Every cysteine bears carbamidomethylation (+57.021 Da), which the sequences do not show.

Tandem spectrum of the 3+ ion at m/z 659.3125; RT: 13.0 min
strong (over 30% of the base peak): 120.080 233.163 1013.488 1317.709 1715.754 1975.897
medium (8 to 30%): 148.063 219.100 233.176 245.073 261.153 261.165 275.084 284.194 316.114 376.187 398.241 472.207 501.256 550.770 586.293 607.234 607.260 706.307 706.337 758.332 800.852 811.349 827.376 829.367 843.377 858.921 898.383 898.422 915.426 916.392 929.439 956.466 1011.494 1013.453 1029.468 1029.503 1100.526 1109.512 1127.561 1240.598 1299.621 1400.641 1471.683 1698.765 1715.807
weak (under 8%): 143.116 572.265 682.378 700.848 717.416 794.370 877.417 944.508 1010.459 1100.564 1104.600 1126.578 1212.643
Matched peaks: [(607.260, "y6"), (706.307, "y7 +V"), (843.377, "y8 +H"), (956.466, "y9 +L"), (1013.488, "y10 +G"), (1126.578, "y11 +L"), (1240.598, "y12 +N"), (1400.641, "y13 +C"), (1471.683, "y14 +A"), (800.852, "y15++ +E"), (1715.754, "y16 +D"), (261.165, "b2 +FI"), (376.187, "b3 +D"), (233.163, "a2"), (1975.897, "prec"), (275.084, "GGC internal"), (316.114, "DEA internal"), (398.241, "NLGL internal"), (120.080, "imm(F)")]
Best match: FIDEACNLGLHVGGCGEK (0.99)
Modifications: only the fixed ones
Chemical formula: C83H130N24O28S2
Calculated mass: 1974.8928 Da
Error: +11.6 ppm
Cleavages seen: 11 of 17
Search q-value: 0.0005
Organism: Strongyloides stercoralis
Neutral mass: 1974.916 Da
Order not fixed by the main ion series: F1-I2, G13-K18

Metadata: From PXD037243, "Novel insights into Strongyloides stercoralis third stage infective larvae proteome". The sample is from Strongyloides stercoralis. The study characterises the proteome of Strongyloides stercoralis infective third-stage larvae (iL3) cultured from the stool of an infected person. Identified proteins were annotated by GO and InterPro terms and screened for low homology and predicted B-cell epitopes to propose serodiagnostic candidates. There is no comparison between conditions. Peptides were generated by digestion with trypsin. The instrument used was TripleTOF 5600.